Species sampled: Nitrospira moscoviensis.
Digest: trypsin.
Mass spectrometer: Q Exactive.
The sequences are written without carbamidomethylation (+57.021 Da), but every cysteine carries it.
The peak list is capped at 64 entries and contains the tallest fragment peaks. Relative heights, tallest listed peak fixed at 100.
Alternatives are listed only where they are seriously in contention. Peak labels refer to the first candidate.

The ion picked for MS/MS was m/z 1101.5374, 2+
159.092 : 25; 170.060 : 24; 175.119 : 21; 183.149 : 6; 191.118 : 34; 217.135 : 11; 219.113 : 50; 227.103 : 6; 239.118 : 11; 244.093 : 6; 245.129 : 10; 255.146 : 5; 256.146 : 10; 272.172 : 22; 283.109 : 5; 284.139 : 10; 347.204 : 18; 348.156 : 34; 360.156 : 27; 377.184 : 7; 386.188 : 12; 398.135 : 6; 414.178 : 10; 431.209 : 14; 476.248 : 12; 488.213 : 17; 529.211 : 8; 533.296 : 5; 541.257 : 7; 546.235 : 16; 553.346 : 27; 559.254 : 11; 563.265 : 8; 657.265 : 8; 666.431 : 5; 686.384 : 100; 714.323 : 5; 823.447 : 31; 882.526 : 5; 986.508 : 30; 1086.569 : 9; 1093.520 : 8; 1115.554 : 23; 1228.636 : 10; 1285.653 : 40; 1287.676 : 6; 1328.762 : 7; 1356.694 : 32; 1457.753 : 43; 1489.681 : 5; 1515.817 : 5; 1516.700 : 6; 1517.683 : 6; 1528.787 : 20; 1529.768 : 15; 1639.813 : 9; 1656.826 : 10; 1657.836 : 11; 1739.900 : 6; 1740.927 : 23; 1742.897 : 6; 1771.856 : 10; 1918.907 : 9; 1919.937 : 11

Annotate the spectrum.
[(159.092, "Imm-W"), (175.119, "y(1)"), (217.135, "int PF-CO"), (244.093, "int DQ"), (245.129, "int PF"), (256.146, "a(2)"), (284.139, "b(2)"), (347.204, "y(3)"), (360.156, "int PFD"), (431.209, "b(3)"), (476.248, "y(4)"), (488.213, "int PFDQ"), (546.235, "b(4)"), (559.254, "int PFDQA"), (657.265, "b(5)-NH3"), (686.384, "y(6)"), (823.447, "y(7)"), (986.508, "y(8)"), (1115.554, "y(9)"), (1228.636, "y(10)"), (1285.653, "y(11)"), (1356.694, "y(12)"), (1457.753, "y(13)"), (1516.700, "b(13)"), (1528.787, "y(14)"), (1639.813, "y(15)-NH3"), (1656.826, "y(15)"), (1657.836, "y(15) isotope"), (1771.856, "y(16)"), (1918.907, "y(17)")]

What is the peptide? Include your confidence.
WPFDQATAGLEYHPIETAR 0.99

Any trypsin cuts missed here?
Missed cleavages: none.

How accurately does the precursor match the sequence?
The m/z calculates to 1101.5344, so the error is +2.8 ppm.

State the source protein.
Putative Vitamin B12 transporter BtuB (NITMOv2_1830, A0A0K2GBC1), residues 580 to 598.